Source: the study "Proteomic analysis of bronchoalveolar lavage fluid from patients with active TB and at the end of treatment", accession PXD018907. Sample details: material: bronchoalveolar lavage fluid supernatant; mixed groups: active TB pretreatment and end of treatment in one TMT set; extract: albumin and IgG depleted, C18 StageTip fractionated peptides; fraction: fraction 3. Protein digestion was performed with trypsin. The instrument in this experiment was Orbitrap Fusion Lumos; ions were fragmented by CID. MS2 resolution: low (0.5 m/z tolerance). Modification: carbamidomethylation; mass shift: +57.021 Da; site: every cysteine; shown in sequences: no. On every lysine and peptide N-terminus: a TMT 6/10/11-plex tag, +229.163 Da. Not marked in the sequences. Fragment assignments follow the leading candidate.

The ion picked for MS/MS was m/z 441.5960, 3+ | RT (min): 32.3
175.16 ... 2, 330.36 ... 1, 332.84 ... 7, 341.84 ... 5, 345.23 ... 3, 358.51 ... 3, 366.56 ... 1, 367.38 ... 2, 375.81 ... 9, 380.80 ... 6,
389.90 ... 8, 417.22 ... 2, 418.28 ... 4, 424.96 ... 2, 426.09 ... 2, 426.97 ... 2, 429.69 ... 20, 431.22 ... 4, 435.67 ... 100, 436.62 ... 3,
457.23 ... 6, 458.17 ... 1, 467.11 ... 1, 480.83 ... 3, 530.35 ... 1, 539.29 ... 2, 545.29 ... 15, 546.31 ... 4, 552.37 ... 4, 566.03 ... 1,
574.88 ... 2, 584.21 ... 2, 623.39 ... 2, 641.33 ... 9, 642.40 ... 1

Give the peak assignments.
- 345.23: y3 +VAR
- 545.29: y5 +TV
- 341.84: y6++ +H
- 457.23: b2 +QV
- 641.33: b4 +PS
- 389.90: b5++ +H
- 574.88: b9++
- 380.80: b5-H2O++
- 431.22: b6-H2O++
- 480.83: b7-H2O++
- 435.67: p-H2O+++
- 458.17: b2 iso1
- 546.31: y5 iso1
- 642.40: b4 iso1

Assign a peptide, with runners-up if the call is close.
#1 QVPSHTVVAR: 0.99